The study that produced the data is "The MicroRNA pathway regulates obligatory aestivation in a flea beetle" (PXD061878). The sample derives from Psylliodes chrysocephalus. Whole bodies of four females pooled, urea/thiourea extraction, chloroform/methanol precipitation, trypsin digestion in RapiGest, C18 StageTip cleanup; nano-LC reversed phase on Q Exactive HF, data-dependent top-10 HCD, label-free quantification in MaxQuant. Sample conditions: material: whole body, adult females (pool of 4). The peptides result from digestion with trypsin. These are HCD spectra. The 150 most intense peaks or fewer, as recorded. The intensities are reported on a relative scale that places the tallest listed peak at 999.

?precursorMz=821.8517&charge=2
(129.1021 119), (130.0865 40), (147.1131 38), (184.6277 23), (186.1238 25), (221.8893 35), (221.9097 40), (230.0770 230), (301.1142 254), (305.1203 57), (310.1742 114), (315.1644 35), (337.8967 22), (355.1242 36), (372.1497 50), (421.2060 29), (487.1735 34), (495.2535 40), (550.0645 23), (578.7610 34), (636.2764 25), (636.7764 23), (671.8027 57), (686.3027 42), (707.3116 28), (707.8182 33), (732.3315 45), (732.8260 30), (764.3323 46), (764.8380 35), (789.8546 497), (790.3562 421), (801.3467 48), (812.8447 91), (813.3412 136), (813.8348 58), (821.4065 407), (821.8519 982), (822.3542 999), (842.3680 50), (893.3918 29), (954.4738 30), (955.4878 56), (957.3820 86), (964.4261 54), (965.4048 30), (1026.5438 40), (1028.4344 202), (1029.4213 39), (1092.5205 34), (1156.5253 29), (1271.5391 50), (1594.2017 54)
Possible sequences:
* DNAADKADAM(+15.99)EGQYK	0.99
PTMs: oxidation on M10; Formula: C66H103N19O28S; Theoretical neutral mass: 1641.6941 Da; Precursor mass error: -3.2 ppm; Matched intensity: 83%; Bonds covered: 11 of 14; Order not shown by the fragments: A9-E11, G12-Q13
Labelled peaks: 129.10 -> y1-H2O | 130.09 -> y1-NH3 | 147.11 -> y1 | 230.08 -> b2 | 301.11 -> b3 | 310.17 -> y2 | 315.16 -> internal-ADK | 355.12 -> b4-NH3 | 372.15 -> b4 | 421.21 -> y3-NH3 | 487.17 -> b5 | 495.25 -> y4 | 578.76 -> y10^2 | 636.28 -> y11^2 | 636.78 -> y11^2 M+1 | 671.80 -> y12^2 | 686.30 -> b7 | 707.31 -> y13^2 | 707.82 -> y13^2 M+1 | 764.33 -> y14^2 | 764.84 -> y14^2 M+1 | 789.85 -> precursor-CH4SO^2 | 790.36 -> precursor-CH4SO^2 M+1 | 801.35 -> b8 | 812.84 -> precursor-H2O^2 | 813.34 -> precursor-NH3^2 | 821.85 -> precursor^2 | 822.35 -> precursor^2 M+1 | 842.37 -> y7 | 893.39 -> y8-CH4SO | 957.38 -> y8 | 964.43 -> y9-CH4SO | 1028.43 -> y9 | 1092.52 -> y10-CH4SO | 1156.53 -> y10 | 1271.54 -> y11